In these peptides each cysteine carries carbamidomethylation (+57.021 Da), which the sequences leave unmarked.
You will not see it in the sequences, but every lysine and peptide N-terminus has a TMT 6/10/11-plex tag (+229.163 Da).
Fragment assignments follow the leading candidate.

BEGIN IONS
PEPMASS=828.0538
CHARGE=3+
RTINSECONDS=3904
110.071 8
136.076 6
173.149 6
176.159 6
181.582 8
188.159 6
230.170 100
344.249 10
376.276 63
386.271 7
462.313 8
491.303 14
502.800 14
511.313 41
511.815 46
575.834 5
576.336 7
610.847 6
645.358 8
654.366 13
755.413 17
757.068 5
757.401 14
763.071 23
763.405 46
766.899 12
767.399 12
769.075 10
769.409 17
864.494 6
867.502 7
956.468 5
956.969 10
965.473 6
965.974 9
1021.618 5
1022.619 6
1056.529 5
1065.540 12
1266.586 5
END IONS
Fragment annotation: 376.276 is y1; 491.303 is y2; 654.366 is y3; 755.413 is y4; 386.271 is b1; 1021.618 is b4; 511.313 is b4^2+; 575.834 is b5^2+; 502.800 is b4-NH3^2+; 136.076 is imm. Y; 230.170 is whole tag; 511.815 is b4^2+ iso1; 576.336 is b5^2+ iso1; 1022.619 is b4 iso1
Best hit: RKYDES[Phospho]S[Phospho]QDTYDK
Estimated confidence: confident, 98%
PTMs: phosphorylation on S6 and phosphorylation on S7
Elemental formula: C92[13C]12H165N22[15N]3O40P2
Calculated monoisotopic mass: 2481.1435 Da
Precursor mass error: -1.6 ppm
Matched intensity: 56%
Bond coverage: 7 of 12
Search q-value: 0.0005
Protein: Cyclin-dependent kinase 2 homolog (PF3D7_0417800, Q8I1Q9)
Neutral mass: 2481.140 Da
Residues whose order the peaks leave open: K2-D4, S6-D9

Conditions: Species sampled: Plasmodium falciparum 3D7. Sample details: strain: 3D7 DiCre PP7-HA:loxP; material: schizonts (saponin-lysed parasite pellet); medium: RPMI 1640 with Albumax II in human erythrocytes; extract: SMOAC phosphopeptide enrichment, basic reversed-phase fractionation; tmt channels: vehicle (DMSO) vs rapamycin-induced PP7 disruption, 5 each; fraction: fraction 4. Proteins were cut into peptides with trypsin. Recorded with HCD fragmentation (instrument: Orbitrap Eclipse).